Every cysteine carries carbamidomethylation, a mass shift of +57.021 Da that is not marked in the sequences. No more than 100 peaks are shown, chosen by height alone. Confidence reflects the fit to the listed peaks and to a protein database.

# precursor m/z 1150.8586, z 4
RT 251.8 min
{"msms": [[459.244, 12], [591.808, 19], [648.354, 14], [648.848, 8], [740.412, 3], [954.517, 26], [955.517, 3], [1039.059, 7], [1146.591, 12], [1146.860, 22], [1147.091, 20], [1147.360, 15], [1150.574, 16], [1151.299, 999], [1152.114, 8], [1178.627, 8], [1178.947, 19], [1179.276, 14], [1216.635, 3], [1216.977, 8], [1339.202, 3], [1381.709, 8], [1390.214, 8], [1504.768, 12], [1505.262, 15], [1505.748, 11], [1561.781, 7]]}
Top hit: IADRIEQNLELLAITETWDNGKPIRETLNADIPLAVDHFR (very weak); alternatively IADRIEQNLEILAITETWDNGKPIRETLNADIPLAVDHFR (very weak)
The sequence fits with Ile and with Leu.
Precursor neutral mass: 4599.405 Da
Labelled peaks, taking the likeliest candidate:
mz,ion
459.24,y(3)
954.52,y(8)
1039.06,y(18) 2+
1339.20,y(23) 2+
1504.77,y(26) 2+
591.81,b(10) 2+
648.35,b(11) 2+
740.41,b(13) 2+
1178.63,b(31) 3+
1146.59,prec-NH3 4+
955.52,y(8) isotope
1505.26,y(26) 2+ isotope

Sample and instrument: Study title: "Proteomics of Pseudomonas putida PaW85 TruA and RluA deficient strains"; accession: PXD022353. The analysed material came from Pseudomonas putida KT2440. Conditions of this sample: strain: PaW85 (KT2440 isogenic); material: whole cells; genotype: wild type; medium: M9 glucose + casamino acids; time: mid-log phase. The peptides result from digestion with trypsin. The experiment used LTQ Orbitrap XL as its mass spectrometer.